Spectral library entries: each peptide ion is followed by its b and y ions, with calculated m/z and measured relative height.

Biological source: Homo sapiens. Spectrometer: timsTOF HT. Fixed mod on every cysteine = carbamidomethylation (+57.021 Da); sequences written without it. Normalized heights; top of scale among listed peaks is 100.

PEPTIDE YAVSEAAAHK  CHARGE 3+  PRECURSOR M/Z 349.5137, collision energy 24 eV
284.172 32 y2
334.176 51 b3
355.209 28 y3
426.246 20 y4
497.283 100 y5
626.326 23 y6
713.358 54 y7

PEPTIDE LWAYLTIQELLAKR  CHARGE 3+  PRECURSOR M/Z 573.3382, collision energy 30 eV
487.335 79 y4
536.330 35 y9 2+
592.872 100 y10 2+
709.922 79 y12 2+
729.462 31 y6
802.962 41 y13 2+
857.520 95 y7
1071.652 54 y9
1184.736 39 y10

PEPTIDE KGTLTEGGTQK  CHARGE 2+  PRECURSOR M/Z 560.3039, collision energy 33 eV
287.171 88 b3
376.219 100 y3
490.262 86 y5
501.303 70 b5
619.305 86 y6
630.346 42 b6
720.352 69 y7
744.389 37 b8
833.436 44 y8
845.436 73 b9
934.484 89 y9
973.495 59 b10
991.505 63 y10

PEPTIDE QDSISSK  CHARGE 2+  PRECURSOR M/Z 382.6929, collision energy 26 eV
234.145 36 y2
244.093 16 b2
321.177 100 y3
331.125 12 b3
434.261 42 y4
521.293 65 y5
531.241 13 b5
618.273 6 b6
636.320 39 y6

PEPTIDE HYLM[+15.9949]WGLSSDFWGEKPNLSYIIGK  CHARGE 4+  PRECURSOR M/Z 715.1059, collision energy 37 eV
317.218 66 y3
430.302 95 y4
561.249 81 b4
793.482 81 y7
804.350 100 b6
1004.466 60 b8
1004.578 68 y9
1091.498 74 b9

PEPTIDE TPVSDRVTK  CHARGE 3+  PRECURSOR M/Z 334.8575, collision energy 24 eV
248.160 6 y2
252.169 4 y4 2+
298.176 2 b3
309.682 4 y5 2+
347.229 7 y3
353.198 16 y6 2+
378.206 7 b7 2+
402.732 20 y7 2+
428.730 3 b8 2+
451.259 11 y8 2+
500.235 2 b5
503.330 14 y4
618.357 25 y5
656.336 2 b6
705.389 100 y6
755.405 4 b7
804.457 47 y7

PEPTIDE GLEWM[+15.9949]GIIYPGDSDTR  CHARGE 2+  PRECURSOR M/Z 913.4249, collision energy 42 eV
276.167 24 y2
300.155 34 b3
391.194 39 y3
478.226 27 y4
486.235 22 b4
593.253 16 y5
633.270 44 b5
650.274 32 y6
690.292 30 b6
747.327 100 y7
803.376 65 b7
910.390 51 y8
916.460 51 b8
1023.474 76 y9
1079.523 29 b9
1136.558 27 y10
1193.580 20 y11
1340.615 26 y12

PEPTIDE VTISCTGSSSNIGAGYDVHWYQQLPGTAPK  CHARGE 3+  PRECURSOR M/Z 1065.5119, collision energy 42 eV
244.166 46 y2
314.207 20 b3
315.203 25 y3
401.239 100 b4
470.267 41 y9 2+
561.270 24 b5
570.325 45 y6
662.318 33 b6
683.409 31 y7
713.367 38 y12 2+
719.339 15 b7
762.902 17 y13 2+
806.371 28 b8
811.467 30 y8
820.415 35 y14 2+
893.403 20 b9
901.947 52 y15 2+
930.457 34 y16 2+
953.934 33 b19 2+
965.976 29 y17 2+
994.487 27 y18 2+
1046.973 29 b20 2+
1051.029 22 y19 2+
1094.478 29 b11
1102.589 21 y10
1108.050 25 y20 2+
1128.505 32 b21 2+
1151.566 52 y21 2+
1195.082 14 y22 2+
1207.562 32 b12
1238.598 16 y23 2+
1264.584 27 b13
1267.109 47 y24 2+
1288.668 15 y11
1313.106 27 b24 2+
1317.633 21 y25 2+
1335.621 17 b14
1397.648 34 y26 2+
1441.164 24 y27 2+
1497.706 28 y28 2+

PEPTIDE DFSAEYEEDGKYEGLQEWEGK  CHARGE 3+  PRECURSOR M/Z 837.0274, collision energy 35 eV
263.103 58 b2
350.135 55 b3
421.172 25 b4
473.735 79 y8 2+
550.214 45 b5
648.299 55 y5
769.860 53 y13 2+
834.381 44 y14 2+
842.320 23 b7
889.441 33 y7
898.902 46 y15 2+
946.463 69 y8
980.434 100 y16 2+
995.913 67 b17 2+
1044.955 58 y17 2+
1080.474 43 y18 2+
1123.990 88 y19 2+
1423.685 32 y12